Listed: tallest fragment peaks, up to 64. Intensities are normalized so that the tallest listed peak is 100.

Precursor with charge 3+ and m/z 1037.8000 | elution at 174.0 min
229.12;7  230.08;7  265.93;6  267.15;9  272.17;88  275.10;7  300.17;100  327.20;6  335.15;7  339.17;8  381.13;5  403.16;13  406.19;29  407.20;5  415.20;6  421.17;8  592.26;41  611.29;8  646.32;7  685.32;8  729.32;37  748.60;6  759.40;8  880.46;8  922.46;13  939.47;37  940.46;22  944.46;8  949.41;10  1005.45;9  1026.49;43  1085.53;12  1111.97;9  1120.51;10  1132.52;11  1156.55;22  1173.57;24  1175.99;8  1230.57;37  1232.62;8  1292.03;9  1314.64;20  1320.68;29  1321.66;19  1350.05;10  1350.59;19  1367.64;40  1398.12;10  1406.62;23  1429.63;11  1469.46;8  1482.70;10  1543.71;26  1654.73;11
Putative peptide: LWLDNTENDLNQGDDHGFSPLHWAC(cam)R picked at isotope +1 [weak]; or LWLDN(deam)TENDLNQGDDHGFSPLHWAC(cam)R [very weak]; or LWLDNTEN(deam)DLNQGDDHGFSPLHWAC(cam)R [very weak]
Observed mass: 3110.378 Da (M+1 peak)
Assignments, taking the likeliest candidate: 300.17 = b2, 272.17 = a2, 1026.49 = y8, 592.26 = y4, 1367.64 = y11, 939.47 = y7, 1230.57 = y10, 729.32 = y5, 406.19 = y3, 1173.57 = y9, 1156.55 = y9-17, 1350.59 = y11-17, 1654.73 = y14, 1482.70 = y12, 1005.45 = y17^2, 1175.99 = y20-17^2, 229.12 = internal LD, 335.15 = y2, 230.08 = internal DN, 415.20 = internal WLD

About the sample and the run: The sample comes from Homo sapiens. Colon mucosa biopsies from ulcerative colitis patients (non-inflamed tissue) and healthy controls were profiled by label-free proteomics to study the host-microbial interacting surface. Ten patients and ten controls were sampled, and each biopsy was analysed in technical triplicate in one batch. The sample: material: colon mucosa biopsy (sigmoid); clinical group: ulcerative colitis (non-inflamed tissue); method: nanoLC C18, Q Exactive Plus, positive DDA, label-free. Proteins were digested with trypsin. Fragmentation was carried out by HCD.